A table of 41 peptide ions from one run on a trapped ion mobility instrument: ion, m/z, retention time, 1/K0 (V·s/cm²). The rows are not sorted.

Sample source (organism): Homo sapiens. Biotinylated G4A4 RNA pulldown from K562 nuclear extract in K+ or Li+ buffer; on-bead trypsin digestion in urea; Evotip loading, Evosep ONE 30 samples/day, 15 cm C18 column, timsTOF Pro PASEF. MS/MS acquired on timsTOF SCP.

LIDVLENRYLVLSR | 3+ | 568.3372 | 33.6 min | 0.807
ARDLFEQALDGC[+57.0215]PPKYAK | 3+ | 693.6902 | 25.5 min | 0.957
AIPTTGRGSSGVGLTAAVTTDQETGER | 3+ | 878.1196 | 20.4 min | 1.106
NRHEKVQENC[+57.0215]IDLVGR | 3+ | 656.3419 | 13.9 min | 0.851
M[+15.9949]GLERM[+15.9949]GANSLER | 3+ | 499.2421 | 12.4 min | 0.732
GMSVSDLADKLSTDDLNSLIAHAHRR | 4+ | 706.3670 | 33.4 min | 0.918
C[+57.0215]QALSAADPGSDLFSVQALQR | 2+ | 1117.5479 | 34.5 min | 1.221
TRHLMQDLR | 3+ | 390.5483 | 12.2 min | 0.739
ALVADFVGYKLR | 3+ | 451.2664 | 29.8 min | 0.785
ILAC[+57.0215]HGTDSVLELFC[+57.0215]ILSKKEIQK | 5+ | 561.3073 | 40.0 min | 0.836
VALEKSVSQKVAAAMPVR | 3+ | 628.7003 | 23.4 min | 0.917
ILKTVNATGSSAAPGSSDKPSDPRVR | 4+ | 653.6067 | 12.7 min | 0.934
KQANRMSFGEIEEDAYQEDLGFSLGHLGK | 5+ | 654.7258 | 34.5 min | 0.938
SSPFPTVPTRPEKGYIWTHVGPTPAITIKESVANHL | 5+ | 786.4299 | 31.5 min | 1.047
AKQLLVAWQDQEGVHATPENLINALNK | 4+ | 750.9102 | 34.1 min | 0.990
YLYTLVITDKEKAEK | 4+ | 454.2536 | 23.1 min | 0.761
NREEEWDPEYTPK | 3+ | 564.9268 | 19.2 min | 0.832
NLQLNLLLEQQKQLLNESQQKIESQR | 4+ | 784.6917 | 36.1 min | 1.012
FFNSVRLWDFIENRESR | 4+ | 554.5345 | 37.9 min | 0.814
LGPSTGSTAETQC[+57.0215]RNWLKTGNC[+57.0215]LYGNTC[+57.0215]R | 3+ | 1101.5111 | 24.4 min | 1.149
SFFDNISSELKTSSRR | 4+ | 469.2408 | 30.4 min | 0.752
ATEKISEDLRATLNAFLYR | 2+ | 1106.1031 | 41.2 min | 1.265
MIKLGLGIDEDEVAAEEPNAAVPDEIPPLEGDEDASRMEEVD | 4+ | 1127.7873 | 39.1 min | 1.003
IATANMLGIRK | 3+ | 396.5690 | 19.0 min | 0.725
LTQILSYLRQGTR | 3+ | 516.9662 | 28.8 min | 0.775
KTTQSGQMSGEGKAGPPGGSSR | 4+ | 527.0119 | 7.1 min | 0.849
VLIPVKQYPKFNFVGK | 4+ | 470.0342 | 27.3 min | 0.832
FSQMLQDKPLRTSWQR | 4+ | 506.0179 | 21.5 min | 0.795
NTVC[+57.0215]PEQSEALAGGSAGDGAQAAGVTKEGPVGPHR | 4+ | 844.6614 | 18.5 min | 1.032
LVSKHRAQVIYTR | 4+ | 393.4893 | 8.8 min | 0.742
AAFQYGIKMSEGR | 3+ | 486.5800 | 21.4 min | 0.773
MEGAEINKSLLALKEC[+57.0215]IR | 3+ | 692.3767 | 29.3 min | 0.966
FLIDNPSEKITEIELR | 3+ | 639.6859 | 31.9 min | 0.858
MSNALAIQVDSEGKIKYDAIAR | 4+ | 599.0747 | 26.3 min | 0.912
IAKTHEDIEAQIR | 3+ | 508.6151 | 13.4 min | 0.856
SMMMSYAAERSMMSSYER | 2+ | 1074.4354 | 28.4 min | 1.278
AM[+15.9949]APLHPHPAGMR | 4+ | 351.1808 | 9.9 min | 0.725
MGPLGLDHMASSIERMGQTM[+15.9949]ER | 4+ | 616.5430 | 31.1 min | 0.893
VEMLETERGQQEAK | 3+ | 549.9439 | 13.7 min | 0.827
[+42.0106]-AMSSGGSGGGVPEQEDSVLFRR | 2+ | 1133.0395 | 28.3 min | 1.221
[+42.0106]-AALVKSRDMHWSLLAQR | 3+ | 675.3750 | 25.4 min | 0.863